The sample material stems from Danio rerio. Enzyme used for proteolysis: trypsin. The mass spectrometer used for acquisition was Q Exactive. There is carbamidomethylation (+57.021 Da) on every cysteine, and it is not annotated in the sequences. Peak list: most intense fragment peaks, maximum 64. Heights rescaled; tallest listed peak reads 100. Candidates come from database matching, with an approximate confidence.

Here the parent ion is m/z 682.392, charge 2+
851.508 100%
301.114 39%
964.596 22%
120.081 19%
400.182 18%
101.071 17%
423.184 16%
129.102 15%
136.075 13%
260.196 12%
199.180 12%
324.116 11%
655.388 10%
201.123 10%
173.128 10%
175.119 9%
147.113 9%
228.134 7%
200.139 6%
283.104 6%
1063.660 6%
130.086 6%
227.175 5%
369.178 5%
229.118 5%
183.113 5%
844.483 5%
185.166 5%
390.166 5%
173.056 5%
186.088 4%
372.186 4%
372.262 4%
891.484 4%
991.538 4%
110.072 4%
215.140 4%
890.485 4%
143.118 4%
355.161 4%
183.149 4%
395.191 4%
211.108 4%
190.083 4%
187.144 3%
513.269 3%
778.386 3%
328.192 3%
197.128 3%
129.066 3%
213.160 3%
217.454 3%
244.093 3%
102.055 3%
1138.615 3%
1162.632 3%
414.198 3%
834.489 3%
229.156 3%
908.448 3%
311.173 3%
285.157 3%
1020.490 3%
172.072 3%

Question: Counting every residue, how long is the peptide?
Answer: It contains 13 residues.

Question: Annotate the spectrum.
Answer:
- 175.119: y1 +R
- 655.388: y6
- 851.508: y8 +PV
- 964.596: y9 +L
- 1063.660: y10 +V
- 173.056: b2 +DG
- 301.114: b3 +Q
- 400.182: b4 +V
- 513.269: b5 +L
- 834.489: y8-NH3
- 283.104: b3-H2O
- 372.186: a4
- 185.166: int(VL-CO)
- 186.088: int(GQ)
- 197.128: int(PV)
- 200.139: int(QV-CO)
- 213.160: int(VL)
- 228.134: int(QV)
- 285.157: int(GQV)
- 311.173: int(VPN)
- 101.071: imm. Q

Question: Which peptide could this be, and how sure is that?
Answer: DGQVLPVPNVVAR, probability 0.90